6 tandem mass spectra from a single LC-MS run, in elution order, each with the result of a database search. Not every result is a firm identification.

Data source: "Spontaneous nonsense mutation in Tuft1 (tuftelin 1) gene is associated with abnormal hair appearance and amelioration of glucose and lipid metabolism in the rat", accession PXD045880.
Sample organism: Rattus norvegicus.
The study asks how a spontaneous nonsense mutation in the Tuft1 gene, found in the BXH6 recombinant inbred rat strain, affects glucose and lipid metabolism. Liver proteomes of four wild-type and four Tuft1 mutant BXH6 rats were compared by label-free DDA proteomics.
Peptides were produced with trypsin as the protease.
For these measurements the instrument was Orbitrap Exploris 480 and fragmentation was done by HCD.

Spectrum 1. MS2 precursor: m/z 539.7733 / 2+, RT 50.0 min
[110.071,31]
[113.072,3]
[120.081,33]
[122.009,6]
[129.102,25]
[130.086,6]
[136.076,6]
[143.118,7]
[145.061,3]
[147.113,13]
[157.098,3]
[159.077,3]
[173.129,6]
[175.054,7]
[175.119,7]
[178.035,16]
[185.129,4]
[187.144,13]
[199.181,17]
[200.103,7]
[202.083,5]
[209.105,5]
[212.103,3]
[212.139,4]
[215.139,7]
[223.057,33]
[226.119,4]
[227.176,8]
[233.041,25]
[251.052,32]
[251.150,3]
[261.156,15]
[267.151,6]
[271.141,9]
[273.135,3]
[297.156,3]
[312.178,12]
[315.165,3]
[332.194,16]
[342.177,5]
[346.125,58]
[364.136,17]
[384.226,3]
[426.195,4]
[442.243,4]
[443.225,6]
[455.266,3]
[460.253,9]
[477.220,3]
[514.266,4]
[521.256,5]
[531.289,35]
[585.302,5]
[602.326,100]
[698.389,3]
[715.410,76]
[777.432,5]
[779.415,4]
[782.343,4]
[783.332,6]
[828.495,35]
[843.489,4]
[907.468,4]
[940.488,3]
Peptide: C(+45.99)TLLAAQANK, probability 0.99
Mods: methylthio (MMTS) blocking on C1
Mass error: +0.9 ppm
Intensity explained: 74%
From protein: Ankyrin repeat and FYVE domain containing 1 (Ankfy1, A0A8I5Y6Q8)
Matched peaks: 122.01 a1, 129.10 y1-H2O, 130.09 y1-NH3, 147.11 y1, 185.13 LA internal, 187.14 TL-CO internal, 199.18 LL-CO internal, 200.10 AQ internal, 215.14 TL internal, 223.06 a2, 227.18 LL internal, 233.04 b2-H2O, 251.05 b2, 261.16 y2, 271.14 AAQ internal, 315.17 y3-NH3, 332.19 y3, 342.18 AAQA internal, 346.13 b3-H2O, 364.14 b3, 384.23 LAAQ internal, 442.24 y4-H2O, 443.23 y4-NH3, 460.25 y4, 477.22 b4, 514.27 y5-NH3, 531.29 y5, 585.30 y6-NH3, 602.33 y6, 698.39 y7-NH3, 715.41 y7, 828.50 y8

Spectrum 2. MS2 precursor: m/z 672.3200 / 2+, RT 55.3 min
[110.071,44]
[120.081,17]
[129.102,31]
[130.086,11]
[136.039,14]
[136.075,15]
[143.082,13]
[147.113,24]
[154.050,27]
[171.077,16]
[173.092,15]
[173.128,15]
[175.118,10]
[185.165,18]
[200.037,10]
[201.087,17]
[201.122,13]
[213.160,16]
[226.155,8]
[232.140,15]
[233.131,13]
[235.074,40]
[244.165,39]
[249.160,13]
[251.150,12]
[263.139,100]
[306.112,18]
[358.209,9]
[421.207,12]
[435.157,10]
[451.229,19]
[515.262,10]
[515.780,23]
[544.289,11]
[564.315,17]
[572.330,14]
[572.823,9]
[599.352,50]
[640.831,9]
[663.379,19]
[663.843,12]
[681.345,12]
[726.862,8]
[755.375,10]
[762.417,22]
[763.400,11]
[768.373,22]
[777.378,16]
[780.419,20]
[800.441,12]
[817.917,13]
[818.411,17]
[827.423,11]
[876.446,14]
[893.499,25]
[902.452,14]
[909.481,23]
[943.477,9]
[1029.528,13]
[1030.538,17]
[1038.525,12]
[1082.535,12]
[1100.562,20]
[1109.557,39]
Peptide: SM(+15.99)AEFYPNLQK, probability 0.99
Mods: oxidation on M2
Mass error: +2.0 ppm
Intensity explained: 28%
From protein: StAR-related lipid transfer domain containing 5 (Stard5, A0ABK0LUE0)
Matched peaks: 120.08 immonium F, 129.10 y1-H2O, 130.09 y1-NH3, 136.08 immonium Y, 147.11 y1, 171.08 b2-CH4SO, 235.07 b2, 306.11 b3, 435.16 b4, 599.35 y5, 762.42 y6, 909.48 y7, 1038.53 y8, 1109.56 y9

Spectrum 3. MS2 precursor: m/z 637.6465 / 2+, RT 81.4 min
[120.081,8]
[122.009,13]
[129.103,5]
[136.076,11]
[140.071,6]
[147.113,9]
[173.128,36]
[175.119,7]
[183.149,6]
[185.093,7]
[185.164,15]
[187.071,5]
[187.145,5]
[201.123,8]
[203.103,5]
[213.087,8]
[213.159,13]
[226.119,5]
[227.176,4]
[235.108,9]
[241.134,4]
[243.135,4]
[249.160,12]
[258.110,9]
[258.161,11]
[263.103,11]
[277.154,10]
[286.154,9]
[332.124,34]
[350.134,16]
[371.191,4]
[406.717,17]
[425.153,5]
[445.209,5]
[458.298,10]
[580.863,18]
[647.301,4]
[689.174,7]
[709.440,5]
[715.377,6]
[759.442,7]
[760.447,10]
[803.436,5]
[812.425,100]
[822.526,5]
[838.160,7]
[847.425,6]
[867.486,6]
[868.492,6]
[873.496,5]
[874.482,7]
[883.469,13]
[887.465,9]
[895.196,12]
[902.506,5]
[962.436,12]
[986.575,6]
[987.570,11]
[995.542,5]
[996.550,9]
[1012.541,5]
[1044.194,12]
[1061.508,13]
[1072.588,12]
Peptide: ETC(+45.99)GC(+45.99)C(+45.99)DC(+45.99)EK, probability 0.90
Mods: methylthio (MMTS) blocking on C3, methylthio (MMTS) blocking on C5, methylthio (MMTS) blocking on C6 and methylthio (MMTS) blocking on C8
Mass error: +3.2 ppm
Intensity explained: 11%
From protein: Collagen alpha-2(VI) chain (Col6a2, A6JKC0)
Matched peaks: 129.10 y1-H2O, 147.11 y1, 203.10 a2, 213.09 b2-H2O, 425.15 y3, 689.17 y5, 838.16 y6, 895.20 y7, 1044.19 y8
Probable second peptide in the scan: DFSIPGVSPAER [z=2] - 175.12 y1, 263.10 b2, 350.13 b3, 715.38 y7, 812.43 y8, 1012.54 y10

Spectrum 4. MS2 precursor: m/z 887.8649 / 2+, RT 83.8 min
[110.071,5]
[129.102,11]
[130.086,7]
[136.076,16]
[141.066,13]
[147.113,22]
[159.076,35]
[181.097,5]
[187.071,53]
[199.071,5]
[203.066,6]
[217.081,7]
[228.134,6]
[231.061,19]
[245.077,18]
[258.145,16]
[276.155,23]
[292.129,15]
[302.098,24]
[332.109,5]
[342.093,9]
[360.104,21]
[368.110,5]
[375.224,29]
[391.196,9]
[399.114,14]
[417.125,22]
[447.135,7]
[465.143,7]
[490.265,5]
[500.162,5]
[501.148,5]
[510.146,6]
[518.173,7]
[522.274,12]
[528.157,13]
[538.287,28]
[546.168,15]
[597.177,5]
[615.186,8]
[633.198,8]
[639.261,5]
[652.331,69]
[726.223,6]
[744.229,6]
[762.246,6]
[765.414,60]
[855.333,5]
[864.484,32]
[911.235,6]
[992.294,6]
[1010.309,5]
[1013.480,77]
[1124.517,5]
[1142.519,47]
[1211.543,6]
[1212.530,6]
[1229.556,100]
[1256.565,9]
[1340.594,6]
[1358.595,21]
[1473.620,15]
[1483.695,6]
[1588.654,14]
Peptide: GEDDESEC(+45.99)VINYVEK, probability 0.99
Mods: methylthio (MMTS) blocking on C8
Mass error: +4.5 ppm
Intensity explained: 89%
From protein: Cytosolic 10-formyltetrahydrofolate dehydrogenase (Aldh1l1, P28037)
Matched peaks: 129.10 y1-H2O, 130.09 y1-NH3, 136.08 immonium Y, 147.11 y1, 159.08 a2, 187.07 b2, 199.07 ES-H2O internal, 203.07 DD-CO internal, 217.08 ES internal, 228.13 IN internal, 231.06 DD internal, 245.08 ED internal, 258.15 y2-H2O, 276.16 y2, 302.10 b3, 332.11 DES internal, 342.09 EDD-H2O internal, 360.10 EDD internal, 375.22 y3, 391.20 INY internal, 399.11 b4-H2O, 417.13 b4, 447.14 DDES internal, 490.27 VINY internal, 518.17 a5, 528.16 b5-H2O, 538.29 y4, 546.17 b5, 615.19 b6-H2O, 633.20 b6, 652.33 y5, 744.23 b7-H2O, 762.25 b7, 765.41 y6, 864.48 y7, 911.24 b8, 992.29 b9-H2O, 1010.31 b9, 1013.48 y8, 1124.52 y9-H2O, 1142.52 y9, 1211.54 y10-H2O, 1212.53 y10-NH3, 1229.56 y10, 1340.59 y11-H2O, 1358.60 y11, 1473.62 y12, 1588.65 y13

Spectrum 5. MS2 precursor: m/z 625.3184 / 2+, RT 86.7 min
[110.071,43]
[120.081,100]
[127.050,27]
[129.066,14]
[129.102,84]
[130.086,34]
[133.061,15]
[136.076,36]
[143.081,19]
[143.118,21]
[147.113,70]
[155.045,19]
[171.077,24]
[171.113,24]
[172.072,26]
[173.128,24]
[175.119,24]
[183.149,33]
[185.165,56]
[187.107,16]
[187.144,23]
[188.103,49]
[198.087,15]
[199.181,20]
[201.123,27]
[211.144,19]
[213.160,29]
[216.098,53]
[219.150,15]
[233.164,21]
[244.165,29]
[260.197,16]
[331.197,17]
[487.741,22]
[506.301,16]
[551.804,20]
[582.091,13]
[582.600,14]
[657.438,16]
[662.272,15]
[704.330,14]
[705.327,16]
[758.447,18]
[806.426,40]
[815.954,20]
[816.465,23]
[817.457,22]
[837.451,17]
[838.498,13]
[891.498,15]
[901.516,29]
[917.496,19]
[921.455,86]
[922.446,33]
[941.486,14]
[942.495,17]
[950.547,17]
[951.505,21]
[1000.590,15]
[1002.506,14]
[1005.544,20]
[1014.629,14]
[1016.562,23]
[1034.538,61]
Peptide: NTLDC(+45.99)GVQILK, probability 0.99
Mods: methylthio (MMTS) blocking on C5
Mass error: +1.3 ppm
Intensity explained: 29%
From protein: Tricarboxylate transport protein, mitochondrial (Slc25a1, P32089)
Matched peaks: 129.10 y1-H2O, 130.09 y1-NH3, 147.11 y1, 188.10 a2, 198.09 b2-H2O, 216.10 b2, 260.20 y2, 806.43 y7, 921.46 y8, 1034.54 y9

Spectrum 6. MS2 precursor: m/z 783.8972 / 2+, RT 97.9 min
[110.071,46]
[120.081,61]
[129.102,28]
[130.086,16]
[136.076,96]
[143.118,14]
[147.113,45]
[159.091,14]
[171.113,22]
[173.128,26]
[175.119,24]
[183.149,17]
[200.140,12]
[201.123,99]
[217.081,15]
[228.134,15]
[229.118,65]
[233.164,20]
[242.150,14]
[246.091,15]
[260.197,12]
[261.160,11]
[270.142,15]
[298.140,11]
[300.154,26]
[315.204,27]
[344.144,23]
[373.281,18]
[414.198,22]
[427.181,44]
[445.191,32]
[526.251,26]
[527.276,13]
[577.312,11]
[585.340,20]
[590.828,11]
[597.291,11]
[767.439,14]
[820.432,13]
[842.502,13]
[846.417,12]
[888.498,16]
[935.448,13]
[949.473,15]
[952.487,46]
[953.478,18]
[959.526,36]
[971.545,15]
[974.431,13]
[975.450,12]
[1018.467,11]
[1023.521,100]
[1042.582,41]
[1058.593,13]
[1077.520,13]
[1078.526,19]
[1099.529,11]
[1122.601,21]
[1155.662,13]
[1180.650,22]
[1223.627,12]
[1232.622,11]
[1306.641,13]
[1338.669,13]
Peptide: DLDTVASDM(+15.99)MVLLK, probability 0.50; else DLDTVASDMM(+15.99)VLLK, probability 0.45
Same sequence; the site is what is uncertain.
From protein: Retinoid-inducible serine carboxypeptidase (Scpep1, Q920A6)
Matched peaks (best match): 129.10 y1-H2O, 130.09 y1-NH3, 147.11 y1, 201.12 a2, 229.12 b2, 260.20 y2, 344.14 b3, 373.28 y3, 427.18 b4-H2O, 445.19 b4, 526.25 b5-H2O, 597.29 b6-H2O, 935.45 y8-NH3, 952.49 y8, 959.53 y9-CH4SO, 1023.52 y9, 1058.59 y10-CH4SO, 1122.60 y10, 1223.63 y11, 1338.67 y12